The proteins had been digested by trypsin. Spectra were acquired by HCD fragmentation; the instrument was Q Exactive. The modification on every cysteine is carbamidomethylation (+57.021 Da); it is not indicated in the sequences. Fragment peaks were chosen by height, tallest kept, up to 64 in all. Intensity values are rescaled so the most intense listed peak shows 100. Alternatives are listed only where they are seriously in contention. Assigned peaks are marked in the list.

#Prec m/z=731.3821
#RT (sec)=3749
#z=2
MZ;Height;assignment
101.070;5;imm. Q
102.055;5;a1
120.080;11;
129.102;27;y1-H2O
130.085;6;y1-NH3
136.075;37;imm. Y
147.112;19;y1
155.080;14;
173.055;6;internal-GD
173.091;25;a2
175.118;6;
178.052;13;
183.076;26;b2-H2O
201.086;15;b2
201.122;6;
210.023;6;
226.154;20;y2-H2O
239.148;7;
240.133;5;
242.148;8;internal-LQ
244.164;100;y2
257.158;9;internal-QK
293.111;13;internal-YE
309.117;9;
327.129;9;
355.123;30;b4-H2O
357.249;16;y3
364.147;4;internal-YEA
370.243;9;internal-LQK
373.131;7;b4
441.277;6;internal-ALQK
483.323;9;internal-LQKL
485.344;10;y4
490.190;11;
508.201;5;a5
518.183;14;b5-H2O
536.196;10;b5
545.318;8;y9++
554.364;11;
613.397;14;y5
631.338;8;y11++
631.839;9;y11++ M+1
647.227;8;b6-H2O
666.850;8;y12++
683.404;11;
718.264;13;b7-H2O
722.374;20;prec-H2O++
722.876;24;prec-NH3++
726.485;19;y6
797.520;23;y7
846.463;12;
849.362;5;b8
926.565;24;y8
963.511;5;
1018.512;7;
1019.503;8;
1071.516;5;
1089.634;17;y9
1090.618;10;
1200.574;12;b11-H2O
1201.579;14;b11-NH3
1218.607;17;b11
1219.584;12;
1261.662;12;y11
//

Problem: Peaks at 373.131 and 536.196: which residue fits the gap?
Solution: Peak-to-peak difference 163.065; matches tyrosine (Y), residue mass 163.063.

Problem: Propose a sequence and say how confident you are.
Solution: EAGDYEALQKLPK - confident, 99%

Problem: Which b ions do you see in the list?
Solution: b2, b4, b5, b8 and b11.

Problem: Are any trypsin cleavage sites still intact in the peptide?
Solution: 1 found, after K10.